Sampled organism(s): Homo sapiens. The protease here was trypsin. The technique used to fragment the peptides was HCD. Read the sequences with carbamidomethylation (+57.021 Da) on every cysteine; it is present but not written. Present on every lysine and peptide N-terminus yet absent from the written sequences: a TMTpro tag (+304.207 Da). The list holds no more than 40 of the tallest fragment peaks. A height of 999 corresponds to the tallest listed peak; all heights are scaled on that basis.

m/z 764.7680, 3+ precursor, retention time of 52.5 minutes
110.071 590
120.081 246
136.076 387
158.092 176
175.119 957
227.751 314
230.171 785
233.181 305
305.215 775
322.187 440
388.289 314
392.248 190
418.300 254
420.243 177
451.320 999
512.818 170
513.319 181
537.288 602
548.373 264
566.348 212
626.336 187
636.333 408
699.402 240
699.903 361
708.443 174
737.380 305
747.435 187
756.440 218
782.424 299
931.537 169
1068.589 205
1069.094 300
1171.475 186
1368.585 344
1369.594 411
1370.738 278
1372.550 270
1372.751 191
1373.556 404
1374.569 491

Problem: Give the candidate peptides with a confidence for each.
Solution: SKAELMEISEDK
Probability correct: 99%

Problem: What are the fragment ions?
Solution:
451.320 → y1
305.215 → tag ion
699.903 → b7^2 13C
782.424 → y4
699.402 → b7^2
566.348 → y2
392.248 → b1
747.435 → b8-NH3^2
513.319 → b4^2 13C
512.818 → b4^2

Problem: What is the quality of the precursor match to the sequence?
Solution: A theoretical m/z of 764.7694 puts the error at -1.9 ppm.

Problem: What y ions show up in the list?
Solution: y1, y2 and y4.

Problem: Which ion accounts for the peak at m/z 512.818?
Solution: m/z 512.818 is b4^2: the first 4 residues (SKAE), charge 2+.